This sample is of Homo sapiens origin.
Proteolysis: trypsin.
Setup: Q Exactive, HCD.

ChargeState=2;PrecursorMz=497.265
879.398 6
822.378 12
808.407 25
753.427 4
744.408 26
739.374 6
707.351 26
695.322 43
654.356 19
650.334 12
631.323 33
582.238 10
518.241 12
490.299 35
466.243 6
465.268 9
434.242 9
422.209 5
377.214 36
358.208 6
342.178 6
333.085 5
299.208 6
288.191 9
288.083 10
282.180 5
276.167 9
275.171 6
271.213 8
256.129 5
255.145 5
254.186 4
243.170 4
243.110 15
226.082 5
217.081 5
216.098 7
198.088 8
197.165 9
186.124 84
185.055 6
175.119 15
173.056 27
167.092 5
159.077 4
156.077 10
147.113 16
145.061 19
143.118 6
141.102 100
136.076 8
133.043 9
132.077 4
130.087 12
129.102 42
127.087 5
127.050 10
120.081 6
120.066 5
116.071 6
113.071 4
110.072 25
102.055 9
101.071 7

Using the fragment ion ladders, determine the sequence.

The precursor at m/z 497.265 with charge 2+ has a neutral mass of 992.515 Da.

y fragments, read from the C-terminus, starting with one water and one proton (19.018):
y1 147.113: +128.095 = K
y 275.171: +128.058 = a gap that may be Q, or A + G (this step gives no order)
y 422.209: +147.038 = M(+15.99)
y 582.238: +160.029 = C(+57.02)
y 695.322: +113.084 = L/I
y 808.407: +113.085 = L/I
Whole peptide (MH+) minus the last y ion: 185.12 = K with the terminal +57.02

b series from the N-terminal end, starting value H+ (1.007):
b1 186.124: +185.117 = K with the terminal +57.02
b2 299.208: +113.084 = L/I

Partial sequence: [Carbamidomethyl]-KLLC[Carbamidomethyl]M[Oxidation]{128.058}K. Mass does not tell L from I, so L stands for either.

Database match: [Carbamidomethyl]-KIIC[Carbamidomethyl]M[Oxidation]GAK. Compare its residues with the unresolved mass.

The gap of 128.058 is GA, calculated 128.059.
Whole peptide: calculated 992.515 Da, measured 992.515.

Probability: 85%
Annotated peaks: 129.102 y1-H2O+ | 130.087 y1-NH3+ | 133.043 C(cam) immonium | 147.113 y1+ | 186.124 b1+ | 271.213 a2+ | 275.171 y3+ | 282.180 b2-NH3+ | 299.208 b2+ | 358.208 y4-CH4SO+ | 422.209 y4+ | 465.268 precursor-CH4SO++ | 518.241 y5-CH4SO+ | 582.238 y5+ | 631.323 y6-CH4SO+ | 695.322 y6+ | 744.408 y7-CH4SO+ | 808.407 y7+